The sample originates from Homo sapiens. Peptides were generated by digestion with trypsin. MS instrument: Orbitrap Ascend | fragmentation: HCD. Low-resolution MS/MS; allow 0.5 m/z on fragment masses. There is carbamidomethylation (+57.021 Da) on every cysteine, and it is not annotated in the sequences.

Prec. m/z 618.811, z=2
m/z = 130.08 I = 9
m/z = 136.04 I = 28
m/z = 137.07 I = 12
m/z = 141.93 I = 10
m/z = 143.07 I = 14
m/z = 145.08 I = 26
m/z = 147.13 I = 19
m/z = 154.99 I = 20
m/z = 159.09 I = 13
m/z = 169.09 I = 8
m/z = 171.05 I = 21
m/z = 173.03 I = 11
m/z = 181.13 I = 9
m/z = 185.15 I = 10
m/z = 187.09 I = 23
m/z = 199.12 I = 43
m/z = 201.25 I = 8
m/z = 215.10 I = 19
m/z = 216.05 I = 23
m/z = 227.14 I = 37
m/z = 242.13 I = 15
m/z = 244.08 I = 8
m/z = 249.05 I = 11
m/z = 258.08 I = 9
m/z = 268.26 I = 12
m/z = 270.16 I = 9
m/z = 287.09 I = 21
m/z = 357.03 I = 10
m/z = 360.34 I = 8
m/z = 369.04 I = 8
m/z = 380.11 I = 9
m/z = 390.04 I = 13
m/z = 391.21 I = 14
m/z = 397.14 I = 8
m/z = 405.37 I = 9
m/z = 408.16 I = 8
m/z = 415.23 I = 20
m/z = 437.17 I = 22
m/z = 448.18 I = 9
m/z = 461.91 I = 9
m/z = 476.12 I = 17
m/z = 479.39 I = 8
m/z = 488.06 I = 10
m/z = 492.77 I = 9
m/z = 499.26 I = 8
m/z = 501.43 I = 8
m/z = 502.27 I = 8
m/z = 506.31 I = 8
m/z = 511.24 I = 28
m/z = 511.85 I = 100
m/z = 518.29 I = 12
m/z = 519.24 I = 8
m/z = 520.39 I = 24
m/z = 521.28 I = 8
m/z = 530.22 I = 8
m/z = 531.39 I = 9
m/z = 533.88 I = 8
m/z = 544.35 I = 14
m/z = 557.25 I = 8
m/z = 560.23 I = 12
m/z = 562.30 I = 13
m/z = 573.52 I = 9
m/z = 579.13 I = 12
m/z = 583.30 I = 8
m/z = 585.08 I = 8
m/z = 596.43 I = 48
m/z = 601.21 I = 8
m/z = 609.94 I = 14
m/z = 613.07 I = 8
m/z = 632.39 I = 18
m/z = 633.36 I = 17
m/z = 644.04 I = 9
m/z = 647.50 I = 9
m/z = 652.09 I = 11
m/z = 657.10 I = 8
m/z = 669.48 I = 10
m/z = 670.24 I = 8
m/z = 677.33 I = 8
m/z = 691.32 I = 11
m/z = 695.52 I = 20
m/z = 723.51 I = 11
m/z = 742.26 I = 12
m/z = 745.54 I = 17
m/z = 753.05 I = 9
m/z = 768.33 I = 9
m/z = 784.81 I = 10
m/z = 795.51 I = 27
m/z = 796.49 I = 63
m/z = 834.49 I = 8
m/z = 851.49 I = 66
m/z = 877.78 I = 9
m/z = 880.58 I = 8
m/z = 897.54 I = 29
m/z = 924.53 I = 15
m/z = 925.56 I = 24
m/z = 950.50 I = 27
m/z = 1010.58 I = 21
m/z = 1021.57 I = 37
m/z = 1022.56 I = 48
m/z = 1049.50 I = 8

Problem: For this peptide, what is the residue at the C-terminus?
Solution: K = lysine.

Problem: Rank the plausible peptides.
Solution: SGAAVCEFFLK[Label:13C(6)15N(2)]
Estimated confidence: 99%
Could also be: none

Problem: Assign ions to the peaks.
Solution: 145.08 = b2, 154.99 = y1, 216.05 = b3, 268.26 = y2, 287.09 = b4, 415.23 = y3, 544.35 = y4-H2O, 562.30 = y4, 609.94 = parent-H2O^2, 691.32 = y5, 851.49 = y6, 950.50 = y7, 1021.57 = y8

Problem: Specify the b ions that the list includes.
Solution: b2, b3 and b4.

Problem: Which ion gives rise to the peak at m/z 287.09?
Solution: m/z 287.09: b4, the first 4 residues (SGAA), charge 1+.

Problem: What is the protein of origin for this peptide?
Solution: Cleavage and polyadenylation specificity factor subunit 4 (CPSF4, O95639), residues 36 to 46.

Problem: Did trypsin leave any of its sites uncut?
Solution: None were missed.